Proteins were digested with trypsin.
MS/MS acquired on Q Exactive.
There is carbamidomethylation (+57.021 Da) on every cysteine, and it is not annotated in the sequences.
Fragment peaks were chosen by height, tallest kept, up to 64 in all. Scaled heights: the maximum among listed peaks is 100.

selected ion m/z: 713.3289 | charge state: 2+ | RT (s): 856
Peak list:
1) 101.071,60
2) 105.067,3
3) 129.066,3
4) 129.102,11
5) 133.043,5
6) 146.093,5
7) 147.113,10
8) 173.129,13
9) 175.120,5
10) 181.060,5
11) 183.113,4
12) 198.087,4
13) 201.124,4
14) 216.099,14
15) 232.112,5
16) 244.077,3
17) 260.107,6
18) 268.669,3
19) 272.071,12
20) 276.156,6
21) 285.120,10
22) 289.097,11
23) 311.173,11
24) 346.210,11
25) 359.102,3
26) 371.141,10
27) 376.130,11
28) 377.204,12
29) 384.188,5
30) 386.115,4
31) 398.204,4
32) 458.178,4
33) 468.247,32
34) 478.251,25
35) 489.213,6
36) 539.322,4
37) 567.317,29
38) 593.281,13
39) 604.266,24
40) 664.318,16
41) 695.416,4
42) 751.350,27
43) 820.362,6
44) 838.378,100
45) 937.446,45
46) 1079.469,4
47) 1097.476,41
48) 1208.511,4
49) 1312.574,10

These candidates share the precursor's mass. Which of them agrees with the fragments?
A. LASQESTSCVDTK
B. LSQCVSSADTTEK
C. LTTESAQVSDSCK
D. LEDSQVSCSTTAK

B. Tally of matched b and y ions: 2 for A, 13 for B, 2 for C and 3 for D.

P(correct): 99%
Marked peaks:
| m/z | ion |
|---|---|
| 101.07 | imm. Q |
| 129.10 | y1-H2O |
| 133.04 | imm. C(cam) |
| 147.11 | y1 |
| 173.13 | a2 |
| 183.11 | b2-H2O |
| 198.09 | int. SQ-H2O |
| 201.12 | b2 |
| 216.10 | int. SQ |
| 232.11 | int. CV-CO |
| 260.11 | int. CV |
| 276.16 | y2 |
| 289.10 | int. QC |
| 311.17 | b3-H2O |
| 376.13 | int. SQC |
| 377.20 | y3 |
| 478.25 | y4 |
| 489.21 | b4 |
| 593.28 | y5 |
| 604.27 | y11-H2O^2+ |
| 664.32 | y6 |
| 751.35 | y7 |
| 820.36 | y8-H2O |
| 838.38 | y8 |
| 937.45 | y9 |
| 1079.47 | y10-H2O |
| 1097.48 | y10 |
| 1208.51 | y11-NH3 |
| 1312.57 | y12 |